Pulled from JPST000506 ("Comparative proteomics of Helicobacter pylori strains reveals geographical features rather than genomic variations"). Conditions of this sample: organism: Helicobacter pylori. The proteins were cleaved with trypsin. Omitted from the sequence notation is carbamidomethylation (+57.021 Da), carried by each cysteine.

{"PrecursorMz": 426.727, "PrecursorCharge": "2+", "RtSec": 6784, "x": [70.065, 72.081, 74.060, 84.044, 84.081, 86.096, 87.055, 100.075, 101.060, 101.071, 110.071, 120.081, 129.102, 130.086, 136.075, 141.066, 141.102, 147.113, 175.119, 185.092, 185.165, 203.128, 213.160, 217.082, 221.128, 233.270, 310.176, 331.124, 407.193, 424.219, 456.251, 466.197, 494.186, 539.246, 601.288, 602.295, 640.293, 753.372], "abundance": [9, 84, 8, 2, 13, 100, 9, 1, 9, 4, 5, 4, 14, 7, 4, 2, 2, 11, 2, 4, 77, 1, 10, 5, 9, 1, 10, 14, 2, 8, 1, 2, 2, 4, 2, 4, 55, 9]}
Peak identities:
  86.096 imm(L/I)
  72.081 imm(V)
  185.165 a2
  640.293 y5
  129.102 y1-18
  331.124 TDN internal
  84.081 imm(K-17)
  147.113 y1
  213.160 b2
  310.176 y2
  87.055 imm(N)
  753.372 y6
  74.060 imm(T)
  424.219 y3
  130.086 y1-17
  217.082 TD internal
  539.246 y4
  136.075 imm(Y)
  494.186 TDNY internal
  407.193 y3-17
Top hit: VITDNYK
Certainty: 0.99
PTMs: none
Formula: C38H61N9O13
Calculated mass: 851.4389 Da
Share of listed intensity explained: 88%
Bond coverage: 6 of 6
Organism: Helicobacter pylori